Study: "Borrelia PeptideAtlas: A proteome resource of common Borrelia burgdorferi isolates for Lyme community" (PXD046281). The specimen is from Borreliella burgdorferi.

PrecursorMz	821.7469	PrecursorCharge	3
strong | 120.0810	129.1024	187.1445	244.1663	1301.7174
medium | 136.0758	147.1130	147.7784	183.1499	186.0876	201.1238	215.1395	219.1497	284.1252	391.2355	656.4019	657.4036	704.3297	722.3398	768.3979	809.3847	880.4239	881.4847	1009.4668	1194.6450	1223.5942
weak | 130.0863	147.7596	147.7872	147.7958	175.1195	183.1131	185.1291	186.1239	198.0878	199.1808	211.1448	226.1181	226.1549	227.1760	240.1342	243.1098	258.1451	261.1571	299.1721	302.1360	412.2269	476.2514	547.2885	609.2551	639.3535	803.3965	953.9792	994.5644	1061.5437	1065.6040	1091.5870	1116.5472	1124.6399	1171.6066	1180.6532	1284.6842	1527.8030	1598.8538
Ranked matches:
* TIQNTC[+57.0215]FFEKEALLETFFPK (0.99)
PTMs: carbamidomethylation on C6
Calculated monoisotopic mass: 2462.2192 Da
Mass error: -0.1 ppm
Share of listed intensity explained: 47%
Bond coverage: 11 of 19
Residues whose order the peaks leave open: T1-I2, Q3-F7, F8-K10, T16-F17
Interpreted peaks:
  129.10 y(1)-H2O
  187.14 a(2)
  120.08 imm. F
  244.17 y(2)
  147.11 y(1)
  215.14 b(2)
  881.48 y(7)
  1194.65 y(10)
  391.24 y(3)
  768.40 y(6)
  226.15 y(2)-H2O
  994.56 y(8)
  130.09 y(1)-NH3
  1598.85 y(13)
  639.35 y(5)
  1116.55 y(18)-NH3²⁺
  1065.60 y(9)